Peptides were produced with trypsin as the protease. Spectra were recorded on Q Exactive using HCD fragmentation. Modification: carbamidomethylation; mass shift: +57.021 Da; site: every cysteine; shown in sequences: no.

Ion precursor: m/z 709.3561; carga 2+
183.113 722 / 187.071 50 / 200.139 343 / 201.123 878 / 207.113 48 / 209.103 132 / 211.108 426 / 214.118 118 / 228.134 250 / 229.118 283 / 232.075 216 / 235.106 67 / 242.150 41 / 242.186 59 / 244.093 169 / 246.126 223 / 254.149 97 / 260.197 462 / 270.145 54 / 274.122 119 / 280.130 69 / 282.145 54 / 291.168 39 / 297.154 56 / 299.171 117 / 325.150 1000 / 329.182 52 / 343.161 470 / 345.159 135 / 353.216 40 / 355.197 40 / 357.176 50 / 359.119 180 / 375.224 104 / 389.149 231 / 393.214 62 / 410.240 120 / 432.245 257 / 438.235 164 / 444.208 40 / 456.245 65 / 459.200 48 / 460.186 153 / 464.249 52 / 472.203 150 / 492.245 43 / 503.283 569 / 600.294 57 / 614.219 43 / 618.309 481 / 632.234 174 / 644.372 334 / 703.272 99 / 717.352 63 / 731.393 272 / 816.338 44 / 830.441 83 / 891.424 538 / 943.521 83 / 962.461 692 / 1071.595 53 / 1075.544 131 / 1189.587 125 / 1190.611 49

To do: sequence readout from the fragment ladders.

Taking the precursor at m/z 709.3561 with its charge of 2+, we get a neutral mass of 1416.698 Da.

y ions in order from the C-terminus, measured from water plus a proton (19.018):
y2 260.197: +241.179 = perhaps K + L/I (order unknown)
y3 375.224: +115.027 = D
y4 432.245: +57.021 = G
y5 503.283: +71.038 = A
y6 618.309: +115.026 = D
y7 731.393: +113.084 = L/I
y8 891.424: +160.031 = C(+57.02)
y9 962.461: +71.037 = A
y10 1075.544: +113.083 = L/I
y11 1189.587: +114.043 = N
Subtract the last y ion from the whole peptide (MH+): 228.12 = perhaps D + L/I, or E + V (order unknown)

b ions: N-terminus first, starting mass one proton (1.007):
b2 229.118: +228.111 = perhaps D + L/I, or E + V, or M + P (order unknown)
b3 343.161: +114.043 = N
b4 456.245: +113.084 = L/I

Partial sequence: [228.111 Da]NLACLDAGD[241.179 Da]. L is written for L/I.

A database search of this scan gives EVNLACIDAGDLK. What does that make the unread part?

The gap of 228.111 is EV, calculated 228.111.
The gap of 241.179 is LK, calculated 241.179.
Whole peptide: calculated 1416.692 Da, measured 1416.698.

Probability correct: 99%
Assigned peaks: 187.071 = DA internal | 200.139 = NL-CO internal | 201.123 = a2 | 211.108 = b2-H2O | 214.118 = VN internal | 228.134 = NL internal | 229.118 = b2 | 232.075 = AC internal | 242.186 = y2-H2O | 244.093 = DAG internal | 246.126 = CI-CO internal | 260.197 = y2 | 274.122 = CI internal | 299.171 = NLA internal | 325.150 = b3-H2O | 343.161 = b3 | 345.159 = LAC internal | 357.176 = IDAG internal | 359.119 = DAGD internal | 375.224 = y3 | 389.149 = CID internal | 432.245 = y4 | 438.235 = b4-H2O | 456.245 = b4 | 459.200 = NLAC internal | 460.186 = ACID internal | 503.283 = y5 | 600.294 = y6-H2O | 618.309 = y6 | 731.393 = y7 | 891.424 = y8 | 962.461 = y9 | 1075.544 = y10 | 1189.587 = y11